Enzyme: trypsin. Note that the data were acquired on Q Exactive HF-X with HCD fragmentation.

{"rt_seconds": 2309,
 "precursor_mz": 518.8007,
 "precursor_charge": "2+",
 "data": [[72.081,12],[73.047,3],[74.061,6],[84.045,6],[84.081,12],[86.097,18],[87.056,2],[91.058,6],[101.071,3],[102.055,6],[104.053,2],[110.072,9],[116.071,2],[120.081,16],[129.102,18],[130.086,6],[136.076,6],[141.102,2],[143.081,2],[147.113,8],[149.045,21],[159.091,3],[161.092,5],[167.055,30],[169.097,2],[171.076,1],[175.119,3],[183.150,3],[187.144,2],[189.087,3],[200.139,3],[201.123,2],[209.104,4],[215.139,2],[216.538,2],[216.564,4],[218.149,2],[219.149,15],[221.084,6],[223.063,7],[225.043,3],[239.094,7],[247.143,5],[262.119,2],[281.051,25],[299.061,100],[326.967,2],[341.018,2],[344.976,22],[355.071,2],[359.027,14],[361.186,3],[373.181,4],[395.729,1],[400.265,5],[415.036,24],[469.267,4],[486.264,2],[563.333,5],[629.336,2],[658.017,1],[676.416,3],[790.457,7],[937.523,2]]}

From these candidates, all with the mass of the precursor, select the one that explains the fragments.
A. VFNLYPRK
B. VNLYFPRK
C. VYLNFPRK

Chosen: A (VFNLYPRK).

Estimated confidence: 99%
Fragment annotation:
| m/z | ion |
|---|---|
| 86.10 | immonium L/I |
| 129.10 | y(1)-H2O |
| 120.08 | immonium F |
| 219.15 | a(2) |
| 84.08 | immonium K-NH3 |
| 72.08 | immonium V |
| 147.11 | y(1) |
| 790.46 | y(6) |
| 130.09 | y(1)-NH3 |
| 136.08 | immonium Y |
| 563.33 | y(4) |
| 400.27 | y(3) |
| 247.14 | b(2) |
| 469.27 | y(7) 2+ |
| 361.19 | b(3) |
| 676.42 | y(5) |
| 937.52 | y(7) |
| 87.06 | immonium N |
| 395.73 | y(6) 2+ |